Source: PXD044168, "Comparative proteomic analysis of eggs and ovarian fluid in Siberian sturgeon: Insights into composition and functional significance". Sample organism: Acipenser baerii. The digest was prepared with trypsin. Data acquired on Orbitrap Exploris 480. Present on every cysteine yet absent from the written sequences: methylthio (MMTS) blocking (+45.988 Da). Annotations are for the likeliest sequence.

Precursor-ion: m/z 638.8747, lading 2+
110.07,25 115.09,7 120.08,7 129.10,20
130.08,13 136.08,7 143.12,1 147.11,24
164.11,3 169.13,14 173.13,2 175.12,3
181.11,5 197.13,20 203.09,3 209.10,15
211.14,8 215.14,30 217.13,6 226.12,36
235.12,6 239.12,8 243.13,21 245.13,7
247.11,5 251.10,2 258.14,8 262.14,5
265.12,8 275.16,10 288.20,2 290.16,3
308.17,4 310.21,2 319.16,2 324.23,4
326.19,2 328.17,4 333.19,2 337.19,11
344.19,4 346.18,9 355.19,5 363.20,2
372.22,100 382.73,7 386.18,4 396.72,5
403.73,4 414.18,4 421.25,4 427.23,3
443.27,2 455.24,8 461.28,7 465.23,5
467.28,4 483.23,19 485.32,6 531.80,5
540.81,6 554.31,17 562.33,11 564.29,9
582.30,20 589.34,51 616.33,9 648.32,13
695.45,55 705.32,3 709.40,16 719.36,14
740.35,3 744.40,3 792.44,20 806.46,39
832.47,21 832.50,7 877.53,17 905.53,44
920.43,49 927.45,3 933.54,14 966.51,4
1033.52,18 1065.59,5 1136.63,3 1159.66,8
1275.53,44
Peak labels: [(110.07, "imm(H)"), (120.08, "imm(F)"), (130.08, "y1-NH3"), (147.11, "y1"), (169.13, "a2"), (197.13, "b2"), (217.13, "int(PF-CO)"), (226.12, "int(PQ)"), (245.13, "int(PF)"), (258.14, "y2-NH3"), (324.23, "int(PLI)"), (326.19, "b3-H2O"), (344.19, "b3"), (355.19, "y3-NH3"), (372.22, "y3"), (386.18, "int(FTH)"), (396.72, "b7++"), (427.23, "b4-H2O"), (461.28, "int(HPLI)"), (467.28, "y8++"), (483.23, "int(PFTH)"), (531.80, "y9-H2O++"), (540.81, "y9++"), (554.31, "a5"), (564.29, "b5-H2O"), (582.30, "b5"), (589.34, "y10++"), (695.45, "y6"), (792.44, "b7"), (832.50, "y7"), (877.53, "a8"), (905.53, "b8"), (933.54, "y8"), (1159.66, "y10-H2O")]
Match: VPFTHPLIPQK
Match confidence: very strong, 99%
PTMs: none
Molecular formula: C62H97N15O14
Theoretical neutral mass: 1275.7339 Da
Error: +0.7 ppm
Bonds covered: 8 of 10
Order not shown by the fragments: P6-L7, P9-Q10